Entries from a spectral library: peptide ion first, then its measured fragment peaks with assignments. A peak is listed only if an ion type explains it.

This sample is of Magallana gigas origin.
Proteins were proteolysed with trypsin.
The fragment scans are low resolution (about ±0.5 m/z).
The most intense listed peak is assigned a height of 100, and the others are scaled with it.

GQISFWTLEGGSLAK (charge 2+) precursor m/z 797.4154
386.31 11 b4
532.27 62 y6
533.28 20 b5
661.40 46 y7
704.78 31 y13²⁺
719.39 24 b6
774.45 44 y8
775.59 19 y8 iso1
788.11 82 p-H2O²⁺
875.48 69 y9
876.47 14 y9 iso1
933.50 24 b8
1044.57 19 b9-H2O or y10-NH3
1061.49 100 y10
1176.57 12 b11
1208.59 29 y11
1295.63 52 y12
1296.64 10 y12 iso1
1408.71 19 y13
1447.71 13 b14
Posterior probability: 99%